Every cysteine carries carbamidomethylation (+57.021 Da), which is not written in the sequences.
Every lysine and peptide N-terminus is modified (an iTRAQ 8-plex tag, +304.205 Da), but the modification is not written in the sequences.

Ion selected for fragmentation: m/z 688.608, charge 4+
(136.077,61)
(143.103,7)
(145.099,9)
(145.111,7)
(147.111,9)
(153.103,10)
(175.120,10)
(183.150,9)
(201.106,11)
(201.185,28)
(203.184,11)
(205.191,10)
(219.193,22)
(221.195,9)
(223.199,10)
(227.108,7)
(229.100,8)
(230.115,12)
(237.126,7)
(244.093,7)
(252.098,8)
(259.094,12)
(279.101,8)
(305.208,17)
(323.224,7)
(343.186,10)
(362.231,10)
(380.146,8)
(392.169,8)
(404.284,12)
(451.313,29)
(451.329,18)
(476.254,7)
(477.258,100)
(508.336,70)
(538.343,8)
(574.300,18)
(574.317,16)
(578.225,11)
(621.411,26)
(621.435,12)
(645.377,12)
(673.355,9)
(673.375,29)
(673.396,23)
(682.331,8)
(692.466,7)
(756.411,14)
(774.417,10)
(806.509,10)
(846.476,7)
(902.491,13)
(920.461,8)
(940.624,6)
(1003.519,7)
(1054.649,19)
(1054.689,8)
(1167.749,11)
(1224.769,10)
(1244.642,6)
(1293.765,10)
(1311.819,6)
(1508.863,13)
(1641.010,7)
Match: GDPVTQTSATYDYLENALGK
Confidence: confident, 99%
Not ruled out: none in contention
Explained intensity: 45%
Source protein: glutathione transferase (Ahy_B06g082149, A0A444YMV2)
Species: Arachis hypogaea
Neutral mass: 2750.403 Da
Order not fixed by the main ion series: S8-E15
Ions assigned:
- 136.077: Y immonium
- 244.093: int(EN)
- 305.208: whole tag
- 362.231: b1
- 451.313: y1
- 477.258: b2
- 508.336: y2
- 574.317: b3
- 621.435: y3
- 673.375: b4
- 692.466: y4
- 756.411: b5-H2O
- 774.417: b5
- 806.509: y5
- 902.491: b6
- 1003.519: b7
- 1244.642: b10-H2O

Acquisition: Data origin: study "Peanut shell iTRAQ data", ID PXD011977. The biological source of the sample is Arachis hypogaea. Conditions of this sample: run type: fraction series; material: shell; extract: high-pH reversed-phase peptide fraction; itraq channels: mixed treatment conditions. enzyme=trypsin. The instrument used was TripleTOF 5600.